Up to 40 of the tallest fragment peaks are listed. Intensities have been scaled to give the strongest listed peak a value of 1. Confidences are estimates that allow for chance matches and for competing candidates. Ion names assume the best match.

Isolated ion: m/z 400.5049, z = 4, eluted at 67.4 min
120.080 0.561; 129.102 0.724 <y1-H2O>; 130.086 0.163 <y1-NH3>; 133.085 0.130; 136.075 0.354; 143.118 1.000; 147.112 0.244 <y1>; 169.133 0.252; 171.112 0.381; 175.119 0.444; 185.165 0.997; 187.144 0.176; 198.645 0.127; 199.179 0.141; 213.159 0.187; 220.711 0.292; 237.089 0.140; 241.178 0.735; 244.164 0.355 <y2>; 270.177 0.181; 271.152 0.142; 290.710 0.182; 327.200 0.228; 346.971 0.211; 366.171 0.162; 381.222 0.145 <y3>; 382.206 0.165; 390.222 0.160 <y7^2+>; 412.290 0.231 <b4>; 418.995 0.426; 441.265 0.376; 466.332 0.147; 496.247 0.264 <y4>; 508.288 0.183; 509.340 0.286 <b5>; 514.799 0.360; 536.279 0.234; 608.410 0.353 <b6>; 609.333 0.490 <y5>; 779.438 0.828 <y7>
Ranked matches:
1. LKGIPVLVGLLDHPK - 99%
Precursor error: -0.9 ppm; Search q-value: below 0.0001; Species: Homo sapiens; Order not fixed by the main ion series: L1-I4, L7-V8, G9-L10

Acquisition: The biological source of the sample is Homo sapiens. The protease used was trypsin. The measurements used Q Exactive HF-X as the mass spectrometer and HCD for fragmentation.